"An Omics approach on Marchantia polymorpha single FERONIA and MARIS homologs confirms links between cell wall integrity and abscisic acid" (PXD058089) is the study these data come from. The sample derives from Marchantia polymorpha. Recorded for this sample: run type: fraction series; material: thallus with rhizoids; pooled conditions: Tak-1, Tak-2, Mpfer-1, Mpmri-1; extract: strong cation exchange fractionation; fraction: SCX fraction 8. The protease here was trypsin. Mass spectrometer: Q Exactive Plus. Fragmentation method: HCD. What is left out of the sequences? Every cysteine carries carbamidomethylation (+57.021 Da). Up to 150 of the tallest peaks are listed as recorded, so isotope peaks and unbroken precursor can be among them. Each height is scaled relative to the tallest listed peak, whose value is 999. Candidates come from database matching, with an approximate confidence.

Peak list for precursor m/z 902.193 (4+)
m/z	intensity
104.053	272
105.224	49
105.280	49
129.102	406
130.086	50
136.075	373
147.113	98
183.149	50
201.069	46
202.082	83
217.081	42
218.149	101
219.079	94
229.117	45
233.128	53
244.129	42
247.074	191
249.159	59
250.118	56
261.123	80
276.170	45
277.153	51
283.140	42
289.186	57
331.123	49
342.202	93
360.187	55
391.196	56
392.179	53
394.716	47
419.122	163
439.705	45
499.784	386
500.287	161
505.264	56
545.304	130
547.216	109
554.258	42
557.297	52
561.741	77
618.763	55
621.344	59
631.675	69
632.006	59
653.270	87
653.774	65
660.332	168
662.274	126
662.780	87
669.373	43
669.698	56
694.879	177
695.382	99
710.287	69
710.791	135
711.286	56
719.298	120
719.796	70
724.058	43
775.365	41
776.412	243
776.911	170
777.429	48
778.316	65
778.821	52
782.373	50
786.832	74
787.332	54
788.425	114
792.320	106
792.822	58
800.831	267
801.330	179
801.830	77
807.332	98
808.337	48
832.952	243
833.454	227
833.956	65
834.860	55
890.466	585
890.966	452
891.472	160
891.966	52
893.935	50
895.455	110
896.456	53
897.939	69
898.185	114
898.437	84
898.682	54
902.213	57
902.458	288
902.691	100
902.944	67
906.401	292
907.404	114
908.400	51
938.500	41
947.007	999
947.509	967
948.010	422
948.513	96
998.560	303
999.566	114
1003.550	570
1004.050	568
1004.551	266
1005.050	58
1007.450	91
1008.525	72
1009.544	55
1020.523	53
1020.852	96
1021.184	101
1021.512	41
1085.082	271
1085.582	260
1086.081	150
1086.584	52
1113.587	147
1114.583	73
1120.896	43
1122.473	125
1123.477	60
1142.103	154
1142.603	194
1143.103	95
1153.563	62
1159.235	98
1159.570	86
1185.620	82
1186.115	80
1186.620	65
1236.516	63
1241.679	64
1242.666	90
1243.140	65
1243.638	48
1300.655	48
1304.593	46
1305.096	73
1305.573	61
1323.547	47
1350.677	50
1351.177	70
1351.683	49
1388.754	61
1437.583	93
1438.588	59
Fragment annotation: imm(M) at 104.053, y1-H2O at 129.102, y1-NH3 at 130.086, imm(Y) at 136.075, y1 at 147.113, internal NS at 202.082, internal TD at 217.081, y2 at 218.149, a2 at 219.079, internal ID at 229.117, internal PY-CO at 233.128, internal DK at 244.129, b2 at 247.074, internal YI-CO at 249.159, internal PY at 261.123, internal FK at 276.170, internal YI at 277.153, y3 at 289.186, internal TDN at 331.123, internal IID at 342.202, internal NYI at 391.196, internal DLY at 392.179, y8²⁺ at 394.716, b4 at 419.122, y10²⁺ at 499.784, y10²⁺ isotope at 500.287, internal YIID at 505.264, y6 at 545.304, b5 at 547.216, internal YFKD at 554.258, y11²⁺ at 557.297, b10²⁺ at 561.741, b11²⁺ at 618.763, y12²⁺ at 621.344, y17³⁺ at 631.675, y17³⁺ isotope at 632.006, b12-H2O²⁺ at 653.270, b12-H2O²⁺ isotope at 653.774, y7 at 660.332, b12²⁺ at 662.274, b12²⁺ isotope at 662.780, y18³⁺ at 669.373, y13²⁺ at 694.879, y13²⁺ isotope at 695.382, b13-H2O²⁺ at 710.287, b13-NH3²⁺ at 710.791, b13-NH3²⁺ isotope at 711.286, b13²⁺ at 719.298, b13²⁺ isotope at 719.796, y14²⁺ at 776.412, y14²⁺ isotope at 776.911, y8 at 788.425, b14-NH3²⁺ at 792.320, b14-NH3²⁺ isotope at 792.822, b14²⁺ at 800.831, b14²⁺ isotope at 801.330, b14²⁺ 2nd isotope at 801.830, b7 at 807.332, b7 isotope at 808.337, y15²⁺ at 832.952, y15²⁺ isotope at 833.454, y15²⁺ 2nd isotope at 833.956, y16²⁺ at 890.466, y16²⁺ isotope at 890.966, y16²⁺ 2nd isotope at 891.472, y16²⁺ 3rd isotope at 891.966, precursor-NH3⁴⁺ at 897.939, precursor-NH3⁴⁺ isotope at 898.185, precursor-NH3⁴⁺ 2nd isotope at 898.437, precursor-NH3⁴⁺ 3rd isotope at 898.682, b8 at 906.401, b8 isotope at 907.404, b8 2nd isotope at 908.400, y17-NH3²⁺ at 938.500, y17²⁺ at 947.007, y17²⁺ isotope at 947.509, y17²⁺ 2nd isotope at 948.010, y17²⁺ 3rd isotope at 948.513, y10 at 998.560, y10 isotope at 999.566, y18²⁺ at 1003.550, y18²⁺ isotope at 1004.050, y18²⁺ 2nd isotope at 1004.551, y18²⁺ 3rd isotope at 1005.050, b9 at 1007.450, y27³⁺ at 1020.523, y27³⁺ isotope at 1020.852, y27³⁺ 2nd isotope at 1021.184, y27³⁺ 3rd isotope at 1021.512, y19²⁺ at 1085.082, y19²⁺ isotope at 1085.582, y19²⁺ 2nd isotope at 1086.081, y19²⁺ 3rd isotope at 1086.584, y11 at 1113.587, y11 isotope at 1114.583, b10 at 1122.473, b10 isotope at 1123.477, y20²⁺ at 1142.103, y20²⁺ isotope at 1142.603, y20²⁺ 2nd isotope at 1143.103, y21²⁺ at 1185.620, y21²⁺ isotope at 1186.115, y21²⁺ 2nd isotope at 1186.620, b11 at 1236.516, y12 at 1241.679, b22²⁺ at 1304.593, b22²⁺ isotope at 1305.096, b12 at 1323.547, y24²⁺ at 1350.677, y24²⁺ isotope at 1351.177, y24²⁺ 2nd isotope at 1351.683, y13 at 1388.754, b13 at 1437.583, b13 isotope at 1438.588
Matches:
  MDGDKPYVTDNSNYIIDLYFKDPIKDANAAAK (very high)
Theoretical neutral mass: 3604.7396 Da | Matched intensity: 87% | Cleavages seen: 25 of 31 | Taxon: Marchantia polymorpha | Precursor neutral mass: 3604.743 Da